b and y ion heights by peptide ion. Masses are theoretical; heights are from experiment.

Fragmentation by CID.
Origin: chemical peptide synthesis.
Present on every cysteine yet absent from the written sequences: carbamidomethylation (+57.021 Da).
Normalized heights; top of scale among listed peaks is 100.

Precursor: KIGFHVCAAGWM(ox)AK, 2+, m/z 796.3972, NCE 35
  242.1863;3 <b2+>
  299.2078;1 <b3+>
  365.1853;3 <y3+>
  446.2762;6 <b4+>
  455.6991;3 <y8++>
  457.2393;9 <b8++>
  505.2333;3 <y9++>
  521.2686;4 <b10++>
  551.2646;3 <y4+>
  573.7628;6 <y10++>
  583.3351;7 <b5+>
  608.2861;12 <y5+>
  614.3082;3 <b11++>
  647.2970;9 <y11++>
  675.8077;12 <y12++>
  679.3232;6 <y6+>
  682.4035;24 <b6+>
  687.8259;7 <b12++>
  723.3445;24 <b13++>
  732.3497;100 <y13++>
  750.3604;26 <y7+>
  842.4341;6 <b7+>
  910.3910;22 <y8+>
  913.4713;3 <b8+>
  984.5084;12 <b9+>
  1009.4594;12 <y9+>
  1041.5299;4 <b10+>
  1146.5183;16 <y10+>
  1227.6091;7 <b11+>
  1293.5867;3 <y11+>
  1350.6082;6 <y12+>
  1374.6445;1 <b12+>
  1445.6816;3 <b13+>
  1463.6923;3 <y13+>

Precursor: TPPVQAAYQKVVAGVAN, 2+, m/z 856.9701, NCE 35
  360.1878;4 <y4+>
  395.2289;5 <b4+>
  431.2249;10 <y5+>
  523.2875;6 <b5+>
  530.2933;5 <y6+>
  592.3271;2 <b11++>
  594.3246;9 <b6+>
  595.8300;2 <y12++>
  629.3617;2 <y7+>
  641.8613;6 <b12++>
  665.3617;20 <b7+>
  677.3799;3 <b13++>
  705.8906;12 <b14++>
  709.3936;1 <y14++>
  755.4248;100 <b15++>
  757.4567;11 <y8+>
  790.9434;41 <b16++>
  806.4463;12 <y16++>
  828.4250;16 <b8+>
  885.5153;4 <y9+>
  956.4836;15 <b9+>
  1048.5786;12 <y10+>
  1084.5786;8 <b10+>
  1119.6157;9 <y11+>
  1183.6470;14 <b11+>
  1190.6528;9 <y12+>
  1282.7155;38 <b12+>
  1318.7114;4 <y13+>
  1353.7526;22 <b13+>
  1410.7739;4 <b14+>
  1509.8424;3 <b15+>
  1514.8325;6 <y15+>

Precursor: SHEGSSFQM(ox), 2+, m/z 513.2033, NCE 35
  166.0532;29 <y1+>
  225.0982;5 <b2+>
  294.1118;21 <y2+>
  354.1408;3 <b3+>
  411.1623;4 <b4+>
  430.6803;7 <b8++>
  441.1802;11 <y3+>
  498.1943;14 <b5+>
  528.2123;9 <y4+>
  585.2263;7 <b6+>
  672.2657;3 <y6+>
  732.2947;40 <b7+>
  801.3083;5 <y7+>
  860.3533;100 <b8+>

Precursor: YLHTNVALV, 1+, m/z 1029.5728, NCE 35
  414.2136;3 <b3+>
  515.2612;5 <b4+>
  629.3042;7 <b5+>
  728.3726;42 <b6+>
  753.4254;18 <y7+>
  799.4097;45 <b7+>
  912.4938;100 <b8+>

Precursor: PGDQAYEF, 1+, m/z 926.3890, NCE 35
  270.1085;18 <b3+>
  398.1670;28 <b4+>
  458.1922;7 <y3+>
  469.2041;34 <b5+>
  632.2675;55 <b6+>
  657.2878;7 <y5+>
  761.3101;100 <b7+>

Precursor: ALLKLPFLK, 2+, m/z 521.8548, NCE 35
  185.1284;20 <b2+>
  260.1969;8 <y2+>
  298.2125;9 <b3+>
  318.7258;2 <b6++>
  373.2522;12 <y6++>
  407.2653;5 <y3+>
  426.3075;8 <b4+>
  429.7942;100 <y7++>
  448.8020;2 <b8++>
  486.3362;28 <y8++>
  504.3181;62 <y4+>
  539.3915;19 <b5+>
  617.4021;76 <y5+>
  636.4443;1 <b6+>
  745.4971;60 <y6+>
  783.5127;20 <b7+>
  858.5811;51 <y7+>
  896.5968;29 <b8+>

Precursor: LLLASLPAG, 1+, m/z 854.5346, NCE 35
  340.2595;3 <b3+>
  357.2133;3 <y4+>
  411.2966;2 <b4+>
  444.2453;1 <y5+>
  498.3286;21 <b5+>
  515.2824;1 <y6+>
  611.4127;100 <b6+>
  628.3665;3 <y7+>
  708.4655;1 <b7+>
  779.5026;6 <b8+>

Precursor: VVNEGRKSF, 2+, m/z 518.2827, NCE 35
  166.0863;9 <y1+>
  199.1441;17 <b2+>
  253.1183;9 <y2+>
  313.1870;4 <b3+>
  362.1928;6 <y6++>
  381.2133;4 <y3+>
  392.2272;11 <b7++>
  419.2143;100 <y7++>
  435.7432;34 <b8++>
  442.2296;8 <b4+>
  468.7485;38 <y8++>
  499.2511;2 <b5+>
  537.3143;8 <y4+>
  594.3358;25 <y5+>
  655.3522;4 <b6+>
  723.3784;15 <y6+>
  783.4471;25 <b7+>
  837.4213;62 <y7+>

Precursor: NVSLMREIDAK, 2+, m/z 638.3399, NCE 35
  214.1186;2 <b2+>
  218.1499;23 <y2+>
  333.1768;3 <y3+>
  446.2609;4 <y4+>
  531.7842;8 <y9++>
  575.3035;1 <y5+>
  581.3184;3 <y10++>
  731.4046;2 <y6+>
  830.4189;7 <b7+>
  862.4451;4 <y7+>
  943.5030;7 <b8+>
  975.5292;2 <y8+>
  1058.5299;100 <b9+>
  1062.5612;13 <y9+>
  1129.5670;12 <b10+>

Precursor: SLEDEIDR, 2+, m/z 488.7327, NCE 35
  175.1190;2 <y1+>
  201.1234;25 <b2+>
  290.1459;9 <y2+>
  330.1660;8 <b3+>
  388.6747;6 <y6++>
  403.2299;10 <y3+>
  445.1929;8 <b4+>
  532.2725;6 <y4+>
  574.2355;5 <b5+>
  647.2995;34 <y5+>
  687.3196;3 <b6+>
  776.3421;100 <y6+>
  802.3465;2 <b7+>